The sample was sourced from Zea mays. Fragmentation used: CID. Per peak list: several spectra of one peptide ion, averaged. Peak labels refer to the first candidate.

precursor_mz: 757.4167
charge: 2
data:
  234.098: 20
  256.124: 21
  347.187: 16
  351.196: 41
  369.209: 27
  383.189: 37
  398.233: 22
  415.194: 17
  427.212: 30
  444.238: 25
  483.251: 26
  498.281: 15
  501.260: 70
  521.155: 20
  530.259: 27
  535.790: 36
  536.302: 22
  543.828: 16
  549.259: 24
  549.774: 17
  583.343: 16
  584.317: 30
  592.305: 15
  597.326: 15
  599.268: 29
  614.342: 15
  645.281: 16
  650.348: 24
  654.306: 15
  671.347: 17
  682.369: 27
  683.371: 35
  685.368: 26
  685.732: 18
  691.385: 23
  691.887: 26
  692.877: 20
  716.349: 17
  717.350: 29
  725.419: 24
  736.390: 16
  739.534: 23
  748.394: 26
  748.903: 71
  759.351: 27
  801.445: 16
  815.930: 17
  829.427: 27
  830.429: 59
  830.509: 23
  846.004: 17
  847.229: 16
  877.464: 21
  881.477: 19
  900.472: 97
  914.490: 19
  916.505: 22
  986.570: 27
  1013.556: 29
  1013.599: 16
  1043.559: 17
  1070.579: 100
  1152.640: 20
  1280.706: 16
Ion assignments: 347.187 (y3) | 444.238 (y4) | 501.260 (y5) | 614.342 (y6) | 685.368 (y7) | 530.259 (b5) | 716.349 (b7) | 829.427 (b8) | 900.472 (b9) | 1013.556 (b10) | 1070.579 (b11) | 1280.706 (b13) | 427.212 (y4-NH3) | 483.251 (y5-H2O) | 597.326 (y6-NH3) | 599.268 (b6-H2O) | 801.445 (a8) | 748.394 (parent-H2O++) | 748.903 (parent-NH3++) | 369.209 (internal-GPLT) | 383.189 (internal-PGEV)
Best candidate: FPGEVSVLALGPLTN
Estimated confidence: 98%
Next best: n/a
Mods: none | Calculated mass: 1512.8188 Da | Explained intensity: 44% | Bonds covered: 8 of 14